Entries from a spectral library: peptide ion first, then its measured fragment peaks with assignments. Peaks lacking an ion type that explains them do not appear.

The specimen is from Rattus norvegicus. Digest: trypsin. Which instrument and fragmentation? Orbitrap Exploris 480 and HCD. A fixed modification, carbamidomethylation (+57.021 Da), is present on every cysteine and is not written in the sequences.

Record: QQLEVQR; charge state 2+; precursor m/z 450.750
175.120   142 "y1" | 239.114   124 "b2-H2O" | 240.098   217 "b2-NH3" | 243.134   70 "int(LE)" | 257.126   33 "b2" | 286.151   79 "y2-NH3" | 303.178   219 "y2" | 352.198   54 "b3-H2O" | 353.180   101 "b3-NH3" | 377.712   42 "y6-H2O 2+" |
385.218   29 "y3-NH3" | 402.246   449 "y3" | 441.743   744 "precursor-H2O 2+" | 481.240   85 "b4-H2O" | 513.278   137 "y4-H2O" | 531.289   698 "y4" | 580.312   52 "b5-H2O" | 626.358   34 "y5-H2O" | 644.372   999 "y5" | 755.407   91 "y6-NH3" |
772.429   103 "y6"
ID confidence: confident

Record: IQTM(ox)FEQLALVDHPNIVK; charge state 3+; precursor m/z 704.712
110.071   257 "immonium H" | 120.081   193 "immonium F" | 129.102   165 "y1-H2O" | 147.113   235 "y1" | 212.103   142 "int(PN)" | 225.124   257 "b2-NH3" | 242.151   423 "b2" | 249.091   332 "int(TM(ox))" | 325.188   205 "b3-H2O" | 343.199   113 "b3" |
354.214   138 "y6 2+" | 396.160   185 "int(TM(ox)F)" | 405.175   135 "int(FEQ)" | 570.360   834 "y5" | 707.424   478 "y6" | 766.351   227 "b6" | 811.939   144 "y14 2+" | 822.445   568 "y7" | 868.431   186 "b15-H2O 2+" | 876.400   150 "b7-H2O" |
877.423   112 "b15 2+" | 894.402   109 "b7" | 895.409   120 "b7 M+1" | 904.492   113 "y8-NH3" | 921.514   685 "y8" | 1034.604   732 "y9" | 1105.636   999 "y10" | 1218.710   372 "y11" | 1329.730   177 "y12-NH3" | 1346.777   185 "y12" |
1347.783   196 "y12 M+1"
ID confidence: confident

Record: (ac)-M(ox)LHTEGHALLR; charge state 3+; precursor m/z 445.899
110.071   495 "immonium H" | 167.093   79 "int(GH-CO)" | 175.119   147 "y1" | 190.053   265 "b1" | 195.089   91 "int(GH)" | 223.155   73 "int(LH-CO)" | 239.112   100 "int(HT)" | 251.149   111 "int(LH)" | 271.177   73 "y2-NH3" | 333.706   125 "y6 2+" |
345.191   152 "y9 3+" | 382.884   71 "y10 3+" | 389.219   63 "y7-H2O 2+" | 401.287   424 "y3" | 424.568   314 "precursor-CH4SO 3+" | 448.753   235 "y8 2+" | 472.324   999 "y4" | 508.278   390 "y9-H2O 2+" | 517.279   337 "y9 2+" | 573.822   75 "y10 2+" |
663.314   164 "b6-CH4SO" | 709.294   78 "b6-H2O" | 727.308   225 "b6" | 795.447   294 "y7" | 896.491   556 "y8"
ID confidence: confident